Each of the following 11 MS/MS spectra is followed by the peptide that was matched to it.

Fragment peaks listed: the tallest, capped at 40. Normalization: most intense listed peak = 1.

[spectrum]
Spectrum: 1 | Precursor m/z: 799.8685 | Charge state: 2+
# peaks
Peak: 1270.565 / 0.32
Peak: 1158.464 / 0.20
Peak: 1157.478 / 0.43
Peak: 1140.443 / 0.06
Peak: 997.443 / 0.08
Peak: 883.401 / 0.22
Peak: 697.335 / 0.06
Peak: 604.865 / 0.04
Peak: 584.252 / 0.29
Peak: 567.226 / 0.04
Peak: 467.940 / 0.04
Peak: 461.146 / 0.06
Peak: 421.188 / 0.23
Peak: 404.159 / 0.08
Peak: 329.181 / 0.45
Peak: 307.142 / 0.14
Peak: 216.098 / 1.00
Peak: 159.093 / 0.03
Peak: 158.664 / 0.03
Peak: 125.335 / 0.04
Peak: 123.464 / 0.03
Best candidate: TNLIC[Carbamidomethyl]NGEIYNC[Carbamidomethyl]K
Assignment confidence: 0.99
PTMs: carbamidomethylation on C5 and carbamidomethylation on C12
Calculated monoisotopic mass: 1597.7229 Da
Share of listed intensity explained: 89%
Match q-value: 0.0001
From protein: Asparagine synthetase [glutamine-hydrolyzing] (LOC113495260, A0A7E5VN03)
Position in protein: 71-83
Observed mass: 1597.722 Da
Interpreted peaks: 216.098 -> b2; 329.181 -> b3; 1157.478 -> y9; 1270.565 -> y10; 584.252 -> y4; 421.188 -> y3; 883.401 -> y7; 307.142 -> y2; 997.443 -> y8; 404.159 -> y3-NH3; 697.335 -> y5; 461.146 -> int. C[Carbamidomethyl]NGE; 1140.443 -> y9-NH3; 567.226 -> y4-NH3

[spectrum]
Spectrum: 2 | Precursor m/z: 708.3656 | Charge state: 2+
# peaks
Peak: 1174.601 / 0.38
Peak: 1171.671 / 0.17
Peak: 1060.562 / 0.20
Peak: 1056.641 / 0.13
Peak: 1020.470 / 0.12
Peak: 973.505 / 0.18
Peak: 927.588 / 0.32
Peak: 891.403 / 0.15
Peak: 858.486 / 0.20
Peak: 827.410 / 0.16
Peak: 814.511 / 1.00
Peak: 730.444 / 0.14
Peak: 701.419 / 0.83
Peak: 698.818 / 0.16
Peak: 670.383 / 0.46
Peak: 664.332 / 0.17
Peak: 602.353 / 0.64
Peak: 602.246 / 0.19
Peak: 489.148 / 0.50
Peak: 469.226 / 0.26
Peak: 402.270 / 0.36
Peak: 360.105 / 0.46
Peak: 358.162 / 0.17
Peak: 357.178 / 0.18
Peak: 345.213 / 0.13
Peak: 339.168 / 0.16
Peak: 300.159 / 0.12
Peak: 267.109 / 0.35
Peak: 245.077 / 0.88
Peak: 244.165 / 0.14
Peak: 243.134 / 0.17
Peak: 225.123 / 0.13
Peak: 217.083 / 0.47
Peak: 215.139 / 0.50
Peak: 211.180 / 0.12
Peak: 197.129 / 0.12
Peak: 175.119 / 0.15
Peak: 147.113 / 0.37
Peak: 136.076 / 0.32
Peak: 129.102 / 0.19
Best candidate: DEDELLVAEVGVK
Assignment confidence: 0.99
PTMs: none
Calculated monoisotopic mass: 1414.7191 Da
Share of listed intensity explained: 63%
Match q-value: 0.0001
From protein: Endoplasmic reticulum resident protein 29 (LOC113493769, A0A7E5VHB1)
Position in protein: 69-81
Observed mass: 1414.717 Da
Interpreted peaks: 814.511 -> y8; 245.077 -> b2; 701.419 -> y7; 602.353 -> y6; 489.148 -> b4; 215.139 -> int. EL-CO; 217.083 -> a2; 360.105 -> b3; 147.113 -> y1; 402.270 -> y4; 927.588 -> y9; 129.102 -> y1-H2O; 357.178 -> int. AEVG; 358.162 -> int. DEL; 1171.671 -> y11; 243.134 -> int. EL; 225.123 -> int. EL-H2O; 1056.641 -> y10

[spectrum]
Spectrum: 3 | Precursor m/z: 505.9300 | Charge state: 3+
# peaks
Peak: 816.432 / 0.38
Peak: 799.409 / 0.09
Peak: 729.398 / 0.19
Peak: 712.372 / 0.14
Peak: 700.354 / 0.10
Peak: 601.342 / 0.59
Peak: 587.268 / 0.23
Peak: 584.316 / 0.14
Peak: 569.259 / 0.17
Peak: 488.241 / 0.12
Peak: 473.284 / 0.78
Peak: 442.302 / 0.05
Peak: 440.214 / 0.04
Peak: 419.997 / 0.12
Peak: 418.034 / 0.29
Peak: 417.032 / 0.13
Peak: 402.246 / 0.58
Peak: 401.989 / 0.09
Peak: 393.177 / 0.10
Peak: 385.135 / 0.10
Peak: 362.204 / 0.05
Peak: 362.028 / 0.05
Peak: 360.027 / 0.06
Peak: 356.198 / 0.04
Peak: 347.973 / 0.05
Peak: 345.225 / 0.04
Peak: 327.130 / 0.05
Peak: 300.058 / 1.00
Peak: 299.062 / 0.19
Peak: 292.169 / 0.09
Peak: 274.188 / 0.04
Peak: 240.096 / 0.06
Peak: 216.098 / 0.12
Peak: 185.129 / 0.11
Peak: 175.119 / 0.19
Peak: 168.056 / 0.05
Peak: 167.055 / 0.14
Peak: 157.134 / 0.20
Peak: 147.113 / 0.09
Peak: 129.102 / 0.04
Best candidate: LADGTELSQQAGAVR
Assignment confidence: 0.99
PTMs: none
Calculated monoisotopic mass: 1514.7689 Da
Share of listed intensity explained: 58%
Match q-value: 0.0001
From protein: Collagen type IV alpha-3-binding protein (LOC113504850, A0A7E5WR64)
Position in protein: 200-214
Observed mass: 1514.768 Da
Interpreted peaks: 473.284 -> y5; 601.342 -> y6; 402.246 -> y4; 816.432 -> y8; 587.268 -> b6; 157.134 -> a2; 175.119 -> y1; 729.398 -> y7; 569.259 -> b6-H2O; 584.316 -> y6-NH3; 712.372 -> y7-NH3; 216.098 -> int. SQ; 185.129 -> b2; 700.354 -> b7; 799.409 -> y8-NH3; 274.188 -> y2; 440.214 -> b5-H2O; 345.225 -> y3

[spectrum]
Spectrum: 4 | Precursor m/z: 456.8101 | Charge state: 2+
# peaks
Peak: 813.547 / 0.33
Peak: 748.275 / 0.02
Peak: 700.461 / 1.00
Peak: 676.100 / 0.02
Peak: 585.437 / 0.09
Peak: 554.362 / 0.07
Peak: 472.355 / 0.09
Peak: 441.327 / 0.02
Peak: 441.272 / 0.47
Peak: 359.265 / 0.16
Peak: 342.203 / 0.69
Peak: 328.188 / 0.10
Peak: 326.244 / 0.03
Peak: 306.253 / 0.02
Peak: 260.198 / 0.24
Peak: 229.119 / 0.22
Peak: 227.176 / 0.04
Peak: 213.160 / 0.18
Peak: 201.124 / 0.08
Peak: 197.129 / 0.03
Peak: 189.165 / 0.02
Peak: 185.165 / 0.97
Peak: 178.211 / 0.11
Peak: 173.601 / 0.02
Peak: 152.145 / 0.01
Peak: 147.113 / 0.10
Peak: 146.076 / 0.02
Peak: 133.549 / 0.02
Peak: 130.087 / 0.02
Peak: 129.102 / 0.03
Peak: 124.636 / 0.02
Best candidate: VIDLLVIK
Assignment confidence: 0.99
PTMs: none
Calculated monoisotopic mass: 911.6056 Da
Share of listed intensity explained: 94%
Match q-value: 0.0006
Observed mass: 911.606 Da
Interpreted peaks: 700.461 -> y6; 185.165 -> a2; 342.203 -> int. IDL; 441.272 -> b4; 813.547 -> y7; 260.198 -> y2; 229.119 -> int. ID; 213.160 -> b2; 359.265 -> y3; 328.188 -> b3; 147.113 -> y1; 472.355 -> y4; 585.437 -> y5; 201.124 -> int. ID-CO; 554.362 -> b5; 227.176 -> int. LL; 129.102 -> y1-H2O; 326.244 -> int. LLV; 130.087 -> y1-NH3

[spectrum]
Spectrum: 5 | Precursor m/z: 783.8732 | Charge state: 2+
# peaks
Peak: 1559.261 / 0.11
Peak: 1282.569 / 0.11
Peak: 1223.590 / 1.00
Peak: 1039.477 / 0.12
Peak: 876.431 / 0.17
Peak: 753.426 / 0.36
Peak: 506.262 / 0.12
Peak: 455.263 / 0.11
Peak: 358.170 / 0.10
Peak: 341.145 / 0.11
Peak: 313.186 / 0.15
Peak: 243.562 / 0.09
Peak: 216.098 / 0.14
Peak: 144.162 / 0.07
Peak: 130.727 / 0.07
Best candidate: SQQPSYGVVDSNASK
Assignment confidence: 0.90
PTMs: none
Calculated monoisotopic mass: 1565.7322 Da
Share of listed intensity explained: 51%
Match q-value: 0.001
From protein: Uncharacterized protein LOC113495265 isoform X1 (LOC113495265, A0A7E5VN16)
Position in protein: 425-439
Observed mass: 1565.732 Da
Interpreted peaks: 1223.590 -> y12; 876.431 -> y9; 216.098 -> b2; 506.262 -> y5

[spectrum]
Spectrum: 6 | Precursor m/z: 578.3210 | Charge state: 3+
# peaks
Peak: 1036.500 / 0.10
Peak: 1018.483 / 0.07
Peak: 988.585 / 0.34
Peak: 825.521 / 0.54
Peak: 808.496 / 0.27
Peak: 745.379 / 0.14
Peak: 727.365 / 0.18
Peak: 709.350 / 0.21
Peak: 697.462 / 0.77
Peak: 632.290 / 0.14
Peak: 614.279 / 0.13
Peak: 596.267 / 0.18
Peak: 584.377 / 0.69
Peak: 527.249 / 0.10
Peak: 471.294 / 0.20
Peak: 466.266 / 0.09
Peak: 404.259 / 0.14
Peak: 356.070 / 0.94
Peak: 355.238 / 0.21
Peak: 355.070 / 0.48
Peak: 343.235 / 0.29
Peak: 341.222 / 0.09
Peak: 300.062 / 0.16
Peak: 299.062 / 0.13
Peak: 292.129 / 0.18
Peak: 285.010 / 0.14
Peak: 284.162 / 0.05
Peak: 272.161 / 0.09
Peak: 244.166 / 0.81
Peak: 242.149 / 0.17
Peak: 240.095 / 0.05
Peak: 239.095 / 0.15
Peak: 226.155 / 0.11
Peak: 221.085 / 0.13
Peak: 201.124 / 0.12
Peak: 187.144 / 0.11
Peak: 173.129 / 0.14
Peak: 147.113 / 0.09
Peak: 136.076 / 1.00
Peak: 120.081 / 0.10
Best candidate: LSTAGDSLYQILQVPK
Assignment confidence: 0.99
PTMs: none
Calculated monoisotopic mass: 1731.9407 Da
Share of listed intensity explained: 66%
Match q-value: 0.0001
Observed mass: 1731.941 Da
Interpreted peaks: 136.076 -> immonium Y; 244.166 -> y2; 697.462 -> y6; 584.377 -> y5; 825.521 -> y7; 988.585 -> y8; 343.235 -> y3; 808.496 -> y7-NH3; 471.294 -> y4; 727.365 -> b8-H2O; 292.129 -> int. YQ; 242.149 -> int. QI; 173.129 -> a2; 632.290 -> b7; 745.379 -> b8; 614.279 -> b7-H2O; 201.124 -> b2; 226.155 -> y2-H2O; 1036.500 -> b10; 527.249 -> b6-H2O; 147.113 -> y1; 1018.483 -> b10-H2O; 284.162 -> b3-H2O

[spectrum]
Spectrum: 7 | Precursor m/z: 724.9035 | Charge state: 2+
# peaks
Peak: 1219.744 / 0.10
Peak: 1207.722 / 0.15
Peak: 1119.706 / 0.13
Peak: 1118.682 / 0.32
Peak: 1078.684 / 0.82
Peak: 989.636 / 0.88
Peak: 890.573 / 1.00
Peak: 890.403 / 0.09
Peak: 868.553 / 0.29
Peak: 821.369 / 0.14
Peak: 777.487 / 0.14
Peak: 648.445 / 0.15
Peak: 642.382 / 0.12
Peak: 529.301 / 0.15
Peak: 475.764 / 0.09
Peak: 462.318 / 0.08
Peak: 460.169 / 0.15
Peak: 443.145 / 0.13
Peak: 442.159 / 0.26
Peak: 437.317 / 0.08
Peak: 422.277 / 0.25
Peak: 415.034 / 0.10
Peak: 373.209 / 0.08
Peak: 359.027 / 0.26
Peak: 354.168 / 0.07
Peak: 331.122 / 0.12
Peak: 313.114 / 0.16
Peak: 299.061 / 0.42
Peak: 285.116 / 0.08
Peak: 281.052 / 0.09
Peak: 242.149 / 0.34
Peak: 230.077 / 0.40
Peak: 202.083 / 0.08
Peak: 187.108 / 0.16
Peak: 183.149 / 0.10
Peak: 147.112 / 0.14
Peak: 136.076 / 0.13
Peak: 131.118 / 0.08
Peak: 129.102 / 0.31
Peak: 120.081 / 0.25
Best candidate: DNTEVLELLFKK
Assignment confidence: 0.99
PTMs: none
Calculated monoisotopic mass: 1447.7922 Da
Share of listed intensity explained: 54%
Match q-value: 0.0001
From protein: Protein odr-4 homolog (LOC113494920, A0A7E5VM21)
Position in protein: 237-248
Observed mass: 1447.792 Da
Interpreted peaks: 890.573 -> y7; 989.636 -> y8; 230.077 -> b2; 1118.682 -> y9; 129.102 -> y1-H2O; 442.159 -> b4-H2O; 120.081 -> immonium F; 422.277 -> y3; 313.114 -> b3-H2O; 648.445 -> y5; 460.169 -> b4; 147.112 -> y1; 777.487 -> y6; 443.145 -> b4-NH3; 331.122 -> b3; 1219.744 -> y10; 202.083 -> a2

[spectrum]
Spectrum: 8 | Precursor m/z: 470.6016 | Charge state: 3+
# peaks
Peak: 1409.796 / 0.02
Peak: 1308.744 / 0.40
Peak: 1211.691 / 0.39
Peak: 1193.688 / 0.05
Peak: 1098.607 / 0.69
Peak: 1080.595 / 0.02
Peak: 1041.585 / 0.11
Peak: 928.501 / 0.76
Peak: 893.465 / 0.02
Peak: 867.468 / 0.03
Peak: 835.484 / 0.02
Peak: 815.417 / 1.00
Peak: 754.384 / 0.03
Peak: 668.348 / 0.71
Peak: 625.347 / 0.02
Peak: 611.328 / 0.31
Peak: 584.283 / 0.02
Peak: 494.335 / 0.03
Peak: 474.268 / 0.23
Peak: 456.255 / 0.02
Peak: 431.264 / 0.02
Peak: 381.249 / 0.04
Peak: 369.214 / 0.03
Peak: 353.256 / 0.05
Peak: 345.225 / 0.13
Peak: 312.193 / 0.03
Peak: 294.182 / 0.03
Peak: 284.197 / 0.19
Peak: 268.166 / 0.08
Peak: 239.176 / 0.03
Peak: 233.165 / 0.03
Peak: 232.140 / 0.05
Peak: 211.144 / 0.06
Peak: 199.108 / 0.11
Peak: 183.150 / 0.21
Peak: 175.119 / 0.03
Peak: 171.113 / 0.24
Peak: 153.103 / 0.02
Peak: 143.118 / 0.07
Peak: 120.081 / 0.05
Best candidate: TPLGILFGHEIGR
Assignment confidence: 0.99
PTMs: none
Calculated monoisotopic mass: 1408.7827 Da
Share of listed intensity explained: 95%
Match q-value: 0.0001
From protein: Apoptosis-inducing factor 3-like isoform X1 (LOC113503050, A0A7E5WIY0)
Position in protein: 375-387
Observed mass: 1408.783 Da
Interpreted peaks: 815.417 -> y7; 928.501 -> y8; 668.348 -> y6; 1098.607 -> y10; 1308.744 -> y12; 1211.691 -> y11; 611.328 -> y5; 171.113 -> a2; 474.268 -> y4; 183.150 -> int. PL-CO; 284.197 -> a3; 345.225 -> y3; 1041.585 -> y9; 199.108 -> b2; 268.166 -> int. PLG; 211.144 -> int. PL; 120.081 -> immonium F; 1193.688 -> y11-H2O; 232.140 -> y2; 381.249 -> int. PLGI; 294.182 -> b3-H2O; 312.193 -> b3; 175.119 -> y1; 494.335 -> int. PLGIL; 369.214 -> b4; 431.264 -> int. GILF; 456.255 -> y4-H2O; 1080.595 -> y10-H2O; 1409.796 -> precursor

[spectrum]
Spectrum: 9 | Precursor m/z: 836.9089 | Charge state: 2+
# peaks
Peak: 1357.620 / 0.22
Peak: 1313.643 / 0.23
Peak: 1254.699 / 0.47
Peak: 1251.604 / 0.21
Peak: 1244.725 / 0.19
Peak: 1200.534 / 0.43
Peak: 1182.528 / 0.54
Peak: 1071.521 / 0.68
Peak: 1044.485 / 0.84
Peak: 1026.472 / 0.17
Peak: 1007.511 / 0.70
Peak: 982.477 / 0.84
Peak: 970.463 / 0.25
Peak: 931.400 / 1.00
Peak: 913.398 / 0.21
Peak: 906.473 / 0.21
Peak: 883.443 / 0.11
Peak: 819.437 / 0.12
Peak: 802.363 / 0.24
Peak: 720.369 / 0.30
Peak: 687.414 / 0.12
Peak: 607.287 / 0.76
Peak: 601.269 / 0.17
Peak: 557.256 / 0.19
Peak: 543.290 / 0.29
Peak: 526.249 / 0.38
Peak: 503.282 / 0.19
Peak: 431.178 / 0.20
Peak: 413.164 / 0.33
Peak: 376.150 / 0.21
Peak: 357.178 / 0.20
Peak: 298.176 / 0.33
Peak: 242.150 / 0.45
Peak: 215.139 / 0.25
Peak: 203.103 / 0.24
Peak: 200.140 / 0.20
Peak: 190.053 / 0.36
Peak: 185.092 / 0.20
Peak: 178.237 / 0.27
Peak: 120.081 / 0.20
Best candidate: [Acetyl]-M[Oxidation]DNPEDLIALLNEK
Assignment confidence: 0.90
PTMs: acetylation on the N-terminus and oxidation on M1
Calculated monoisotopic mass: 1671.8026 Da
Share of listed intensity explained: 8%
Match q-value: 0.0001
From protein: UPF0415 protein C7orf25 homolog (LOC113500758, A0A7E5WAH8)
Position in protein: 1-14
Observed mass: 1671.803 Da
Interpreted peaks: 1254.699 -> y11; 190.053 -> b1; 503.282 -> y4; 687.414 -> y6

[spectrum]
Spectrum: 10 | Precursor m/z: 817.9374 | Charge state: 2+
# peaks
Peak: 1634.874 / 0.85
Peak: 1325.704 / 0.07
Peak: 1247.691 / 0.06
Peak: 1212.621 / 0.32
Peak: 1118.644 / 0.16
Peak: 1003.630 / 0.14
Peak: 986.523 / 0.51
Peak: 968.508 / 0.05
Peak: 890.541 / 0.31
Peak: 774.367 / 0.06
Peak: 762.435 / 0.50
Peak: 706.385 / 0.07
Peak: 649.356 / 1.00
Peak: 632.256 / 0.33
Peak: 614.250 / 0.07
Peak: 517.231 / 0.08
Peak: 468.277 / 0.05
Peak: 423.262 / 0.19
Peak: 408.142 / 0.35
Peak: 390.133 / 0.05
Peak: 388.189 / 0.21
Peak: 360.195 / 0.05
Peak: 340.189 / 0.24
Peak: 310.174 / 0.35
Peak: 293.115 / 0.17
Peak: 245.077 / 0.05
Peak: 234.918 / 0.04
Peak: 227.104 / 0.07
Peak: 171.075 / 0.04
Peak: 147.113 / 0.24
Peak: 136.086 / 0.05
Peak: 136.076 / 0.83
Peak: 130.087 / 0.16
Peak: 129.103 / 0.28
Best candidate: [Gln->pyro-Glu]-QLYEDLKLPELYK
Assignment confidence: 0.99
PTMs: cyclisation to pyroglutamate on the N-terminus
Calculated monoisotopic mass: 1633.8603 Da
Share of listed intensity explained: 96%
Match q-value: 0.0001
From protein: Farnesyl pyrophosphate synthase (LOC113504364, A0A7E5WP20)
Position in protein: 335-347
Observed mass: 1633.860 Da
Interpreted peaks: 649.356 -> y5; 1634.874 -> precursor; 136.076 -> immonium Y; 986.523 -> b8; 762.435 -> y6; 310.174 -> y2; 408.142 -> int. YED; 632.256 -> b5; 1212.621 -> b10; 890.541 -> y7; 129.103 -> y1-H2O; 340.189 -> int. LPE; 147.113 -> y1; 388.189 -> b3; 423.262 -> y3; 293.115 -> int. YE; 1118.644 -> y9; 130.087 -> y1-NH3; 1003.630 -> y8; 517.231 -> b4; 227.104 -> int. PE; 1325.704 -> b11; 614.250 -> b5-H2O; 1247.691 -> y10; 245.077 -> int. ED; 360.195 -> a3; 968.508 -> b8-H2O; 390.133 -> int. YED-H2O

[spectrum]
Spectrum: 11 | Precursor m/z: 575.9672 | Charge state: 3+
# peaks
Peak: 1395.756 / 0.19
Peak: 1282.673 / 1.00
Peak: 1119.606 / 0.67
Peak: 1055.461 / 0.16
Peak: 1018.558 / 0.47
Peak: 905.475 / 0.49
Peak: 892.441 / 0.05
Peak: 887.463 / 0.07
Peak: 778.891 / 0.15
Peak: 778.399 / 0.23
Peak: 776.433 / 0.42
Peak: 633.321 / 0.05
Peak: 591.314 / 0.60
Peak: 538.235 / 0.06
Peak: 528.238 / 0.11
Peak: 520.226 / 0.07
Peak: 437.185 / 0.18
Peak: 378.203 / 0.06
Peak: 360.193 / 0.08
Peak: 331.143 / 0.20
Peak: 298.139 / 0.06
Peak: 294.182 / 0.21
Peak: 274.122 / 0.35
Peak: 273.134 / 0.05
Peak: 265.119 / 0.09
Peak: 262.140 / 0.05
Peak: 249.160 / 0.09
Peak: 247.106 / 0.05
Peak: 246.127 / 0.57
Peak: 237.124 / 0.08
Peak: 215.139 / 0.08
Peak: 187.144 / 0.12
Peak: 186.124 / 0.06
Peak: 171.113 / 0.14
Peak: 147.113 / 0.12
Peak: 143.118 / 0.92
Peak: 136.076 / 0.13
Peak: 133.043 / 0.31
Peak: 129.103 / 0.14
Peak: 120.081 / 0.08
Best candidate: GIC[Carbamidomethyl]LYTLEGKPAEFK
Assignment confidence: 0.99
PTMs: carbamidomethylation on C3
Calculated monoisotopic mass: 1724.8807 Da
Share of listed intensity explained: 92%
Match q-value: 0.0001
Observed mass: 1724.880 Da
Interpreted peaks: 1282.673 -> y11; 143.118 -> a2; 1119.606 -> y10; 591.314 -> y5; 246.127 -> int. IC[Carbamidomethyl]-CO; 905.475 -> y8; 1018.558 -> y9; 776.433 -> y7; 274.122 -> int. IC[Carbamidomethyl]; 133.043 -> immonium C(cam); 778.399 -> y13++; 294.182 -> y2; 331.143 -> b3; 1395.756 -> y12; 437.185 -> int. C[Carbamidomethyl]LY; 129.103 -> y1-H2O; 171.113 -> b2; 136.076 -> immonium Y; 147.113 -> y1; 187.144 -> int. TL-CO; 265.119 -> int. YT; 237.124 -> int. YT-CO; 360.193 -> int. LYT-H2O; 215.139 -> int. TL; 120.081 -> immonium F; 887.463 -> y8-H2O; 298.139 -> int. PAE; 538.235 -> int. C[Carbamidomethyl]LYT; 378.203 -> int. LYT; 186.124 -> int. GK; 633.321 -> y11-NH3++; 247.106 -> int. YT-H2O

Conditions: Organisms in this study: Spodoptera frugiperda and Trichoplusia ni. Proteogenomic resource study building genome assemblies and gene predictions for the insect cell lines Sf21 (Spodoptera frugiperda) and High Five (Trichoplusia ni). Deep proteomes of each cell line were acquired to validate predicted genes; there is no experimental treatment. Proteins were proteolysed with trypsin. The software merged each recognised isotope cluster into one peak at charge 1.